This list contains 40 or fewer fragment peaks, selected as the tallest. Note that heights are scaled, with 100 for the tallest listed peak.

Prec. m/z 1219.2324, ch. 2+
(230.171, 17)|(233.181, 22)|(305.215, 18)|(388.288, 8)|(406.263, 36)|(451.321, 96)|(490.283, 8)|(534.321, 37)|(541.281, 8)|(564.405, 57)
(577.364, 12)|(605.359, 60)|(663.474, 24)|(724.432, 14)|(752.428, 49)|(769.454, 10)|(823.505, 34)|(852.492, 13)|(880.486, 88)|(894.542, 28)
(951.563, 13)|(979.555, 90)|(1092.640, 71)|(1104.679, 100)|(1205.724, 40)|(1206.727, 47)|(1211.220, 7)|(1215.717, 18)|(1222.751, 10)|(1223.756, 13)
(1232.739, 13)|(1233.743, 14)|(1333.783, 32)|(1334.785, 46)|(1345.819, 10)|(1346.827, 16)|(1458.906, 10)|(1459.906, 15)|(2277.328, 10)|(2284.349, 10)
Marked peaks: y1 451.32; y2 564.41; y3 663.47; y4 823.51; y5 894.54; y7 1104.68; y8 1232.74; y9 1345.82; y10 1458.91; b1 406.26; b2 534.32; b3 605.36; b4 752.43; b5 880.49; b6 979.56; b7 1092.64; b8 1205.72; b9 1333.78; y8-NH3 1215.72; a3 577.36; a4 724.43; a5 852.49; a6 951.56; internal-PLAC[+57.0215]V 541.28; whole tag 305.22; b8 isotope 1206.73; y8 isotope 1233.74; b9 isotope 1334.79; y9 isotope 1346.83; y10 isotope 1459.91
ID: [+304.2071]-TQAFQVLLQPLAC[+57.0215]VLK[+304.2071] [99%]
Modifications: a TMTpro tag on the N-terminus, carbamidomethylation on C13 and a TMTpro tag on K16
Molecular formula: C100[13C]14H191N23[15N]4O28S
Calculated mass: 2436.4424 Da
Precursor error: +3.2 ppm
Share of listed intensity explained: 91%
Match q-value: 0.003
Protein: Integrator complex assembly factor BRAT1 (BRAT1, Q6PJG6)
Residues: 314-329
Taxon: Homo sapiens
Measured neutral mass: 2436.450 Da

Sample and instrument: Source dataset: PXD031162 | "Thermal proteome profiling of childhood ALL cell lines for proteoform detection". Source organism: Homo sapiens. Experimental condition: material: cells; health: childhood B cell precursor acute lymphoblastic leukemia; extract: soluble protein after heat treatment; fraction: 56. Proteolysis was carried out with trypsin. Instrument: Q Exactive HF; fragmentation: HCD.